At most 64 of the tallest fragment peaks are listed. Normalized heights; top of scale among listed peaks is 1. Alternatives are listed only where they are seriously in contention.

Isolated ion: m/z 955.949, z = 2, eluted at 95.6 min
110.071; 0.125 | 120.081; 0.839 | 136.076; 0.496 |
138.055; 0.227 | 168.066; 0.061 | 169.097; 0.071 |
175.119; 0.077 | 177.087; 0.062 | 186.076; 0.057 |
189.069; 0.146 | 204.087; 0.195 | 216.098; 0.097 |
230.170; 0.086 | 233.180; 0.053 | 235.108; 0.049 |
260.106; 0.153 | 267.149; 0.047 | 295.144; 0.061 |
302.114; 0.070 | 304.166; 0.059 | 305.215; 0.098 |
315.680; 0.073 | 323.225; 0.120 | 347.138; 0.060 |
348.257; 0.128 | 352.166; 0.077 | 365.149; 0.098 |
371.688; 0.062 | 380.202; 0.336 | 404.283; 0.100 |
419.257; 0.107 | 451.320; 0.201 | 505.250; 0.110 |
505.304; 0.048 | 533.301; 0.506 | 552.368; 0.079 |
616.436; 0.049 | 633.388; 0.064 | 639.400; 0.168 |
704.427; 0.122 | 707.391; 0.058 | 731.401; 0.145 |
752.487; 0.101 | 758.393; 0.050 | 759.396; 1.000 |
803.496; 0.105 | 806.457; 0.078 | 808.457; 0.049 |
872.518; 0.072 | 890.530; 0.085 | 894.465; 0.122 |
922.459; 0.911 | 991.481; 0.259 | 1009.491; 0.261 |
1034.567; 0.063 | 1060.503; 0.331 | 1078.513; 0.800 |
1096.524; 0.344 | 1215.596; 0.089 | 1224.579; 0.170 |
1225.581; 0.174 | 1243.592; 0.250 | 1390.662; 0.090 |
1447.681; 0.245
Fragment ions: y2 (177.087), y4 (365.149), b1 (419.257), b2 (533.301), b4 (759.396), b5 (922.459), b6 (1009.491), b7 (1096.524), b8 (1243.592), b9 (1390.662), b10 (1447.681), y3-H2O (216.098), y4-H2O (347.138), b6-H2O (991.481), b7-H2O (1078.513), b8-H2O (1225.581), a2 (505.304), a4 (731.401), a5 (894.465), a8 (1215.596), int MG (189.069), int SF (235.108), int MGA (260.106), int FF-CO (267.149), int FF (295.144), int FGV (304.166), int FFG (352.166), immonium F (120.081), immonium Y (136.076), intact tag (305.215)
Rank 1: [TMTpro]-NNPEYSSFFGVMGAS (99%)
Mods: a TMTpro tag on the N-terminus
Molecular formula: C79[13C]7H124N18[15N]2O27S
Source protein: V-type proton ATPase 16 kDa proteolipid subunit c (Atp6v0c, P63081)
Organism: Rattus norvegicus

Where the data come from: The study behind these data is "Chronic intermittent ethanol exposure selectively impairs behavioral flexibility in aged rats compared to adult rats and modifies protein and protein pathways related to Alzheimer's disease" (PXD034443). The sample was prepared from Rattus norvegicus. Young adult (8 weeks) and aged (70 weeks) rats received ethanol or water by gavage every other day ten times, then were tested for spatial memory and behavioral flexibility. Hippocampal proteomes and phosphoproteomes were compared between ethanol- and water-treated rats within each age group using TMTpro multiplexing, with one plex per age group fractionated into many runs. The sample: material: hippocampus; time: aged (70 weeks old at start); tmt mix: ethanol gavage and water gavage rats; fraction: 4. Digestion enzyme: trypsin. Which instrument? Q Exactive HF.